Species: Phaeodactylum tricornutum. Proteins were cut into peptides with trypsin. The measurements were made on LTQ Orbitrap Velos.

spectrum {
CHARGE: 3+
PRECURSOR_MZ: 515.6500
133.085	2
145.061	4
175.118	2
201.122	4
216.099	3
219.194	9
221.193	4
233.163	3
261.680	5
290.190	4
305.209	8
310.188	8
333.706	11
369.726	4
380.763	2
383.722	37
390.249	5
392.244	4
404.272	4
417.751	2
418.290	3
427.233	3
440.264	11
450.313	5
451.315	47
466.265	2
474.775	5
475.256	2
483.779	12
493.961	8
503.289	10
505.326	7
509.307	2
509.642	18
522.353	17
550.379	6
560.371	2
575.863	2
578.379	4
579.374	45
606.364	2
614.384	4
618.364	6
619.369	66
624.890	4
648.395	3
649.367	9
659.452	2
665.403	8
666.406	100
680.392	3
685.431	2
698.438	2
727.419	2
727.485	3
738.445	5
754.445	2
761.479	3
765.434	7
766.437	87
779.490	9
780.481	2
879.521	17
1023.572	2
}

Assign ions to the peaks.
451.315 -> y1 | 522.353 -> y2 | 261.680 -> y2(2+) | 579.374 -> y3 | 290.190 -> y3(2+) | 666.406 -> y4 | 333.706 -> y4(2+) | 779.490 -> y5 | 390.249 -> y5(2+) | 392.244 -> b1 | 505.326 -> b2 | 619.369 -> b3 | 766.437 -> b4 | 879.521 -> b5 | 1023.572 -> b7 | 648.395 -> y4-18 | 761.479 -> y5-18 | 738.445 -> a4 | 509.642 -> precursor-18(3+) | 145.061 -> int(SG) | 201.122 -> int(LS) | 216.099 -> int(SGA) | 305.209 -> cleaved tag

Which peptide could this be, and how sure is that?
[iTRAQ8plex]-SLNFLSGAK[iTRAQ8plex]
Confidence in the match: almost certain

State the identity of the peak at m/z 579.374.
The peak at m/z 579.374 is the ion y3, which here means the last 3 residues (GAK), charge 1+.